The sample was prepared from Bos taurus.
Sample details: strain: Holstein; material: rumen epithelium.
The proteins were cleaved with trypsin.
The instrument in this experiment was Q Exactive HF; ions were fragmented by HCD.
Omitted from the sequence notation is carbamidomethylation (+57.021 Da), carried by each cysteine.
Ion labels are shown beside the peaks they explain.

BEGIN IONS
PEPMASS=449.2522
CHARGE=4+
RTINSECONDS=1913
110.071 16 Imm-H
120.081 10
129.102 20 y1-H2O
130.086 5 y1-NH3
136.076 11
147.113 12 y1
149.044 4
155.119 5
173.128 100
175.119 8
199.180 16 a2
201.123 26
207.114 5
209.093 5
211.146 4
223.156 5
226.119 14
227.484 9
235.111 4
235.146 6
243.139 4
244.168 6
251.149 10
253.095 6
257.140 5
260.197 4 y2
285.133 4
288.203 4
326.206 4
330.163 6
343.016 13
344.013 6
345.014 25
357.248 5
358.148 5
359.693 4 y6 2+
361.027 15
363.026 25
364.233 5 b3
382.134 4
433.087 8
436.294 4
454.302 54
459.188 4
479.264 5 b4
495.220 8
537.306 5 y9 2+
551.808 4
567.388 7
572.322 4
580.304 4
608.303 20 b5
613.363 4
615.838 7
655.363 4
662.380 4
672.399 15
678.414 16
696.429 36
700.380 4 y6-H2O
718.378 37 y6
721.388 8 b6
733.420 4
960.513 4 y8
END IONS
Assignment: ILHDEILNKPMETLK
Confidence in the match: near certain, 99%
Modified residues: none
Formula: C80H136N20O24S
Calculated mass: 1792.9757 Da
Intensity explained: 23%
Cleavages seen: 8 of 14
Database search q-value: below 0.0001
Protein match: UDP-N-acetylglucosamine transporter (SLC35A3, Q6YC49)
Position in protein: 72-86
Neutral mass: 1792.980 Da
Order taken from the database: I1-H3, N8-K9, P10-T13